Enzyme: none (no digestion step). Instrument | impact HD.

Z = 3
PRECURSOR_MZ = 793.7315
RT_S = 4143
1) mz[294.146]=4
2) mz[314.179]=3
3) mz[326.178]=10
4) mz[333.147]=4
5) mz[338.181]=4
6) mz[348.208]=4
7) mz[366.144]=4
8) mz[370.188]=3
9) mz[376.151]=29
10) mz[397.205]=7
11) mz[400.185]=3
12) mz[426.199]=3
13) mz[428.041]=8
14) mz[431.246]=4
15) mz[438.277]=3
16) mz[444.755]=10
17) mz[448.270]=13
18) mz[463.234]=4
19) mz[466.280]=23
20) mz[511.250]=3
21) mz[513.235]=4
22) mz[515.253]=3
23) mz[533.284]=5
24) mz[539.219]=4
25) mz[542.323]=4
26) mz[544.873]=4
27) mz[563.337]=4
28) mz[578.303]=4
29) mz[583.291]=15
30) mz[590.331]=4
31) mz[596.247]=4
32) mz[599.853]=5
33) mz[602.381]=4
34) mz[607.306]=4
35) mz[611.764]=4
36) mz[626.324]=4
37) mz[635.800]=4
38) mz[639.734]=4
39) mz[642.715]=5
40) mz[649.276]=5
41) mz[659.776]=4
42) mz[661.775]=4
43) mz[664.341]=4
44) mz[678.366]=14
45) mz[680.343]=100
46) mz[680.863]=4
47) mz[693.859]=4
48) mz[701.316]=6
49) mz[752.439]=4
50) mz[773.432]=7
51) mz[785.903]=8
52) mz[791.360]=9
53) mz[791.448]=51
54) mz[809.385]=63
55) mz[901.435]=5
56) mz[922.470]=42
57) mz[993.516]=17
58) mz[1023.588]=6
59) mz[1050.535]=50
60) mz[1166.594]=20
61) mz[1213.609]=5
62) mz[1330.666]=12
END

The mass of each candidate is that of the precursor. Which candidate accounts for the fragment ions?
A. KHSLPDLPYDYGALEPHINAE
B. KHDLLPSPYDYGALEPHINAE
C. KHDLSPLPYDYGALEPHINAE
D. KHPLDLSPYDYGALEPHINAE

A

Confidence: very high
Annotation: 333.15 (y3), 348.21 (internal PHI), 444.76 (b8 2+), 448.27 (b4-H2O), 466.28 (b4), 539.22 (internal PYDY), 563.34 (b5), 583.29 (y5), 607.31 (y11 2+), 678.37 (b6), 680.34 (y6), 693.86 (b12 2+), 773.43 (b7-H2O), 785.90 (b14 2+), 791.45 (b7), 809.39 (y7), 922.47 (y8), 993.52 (y9), 1050.54 (y10), 1166.59 (b10), 1213.61 (y11)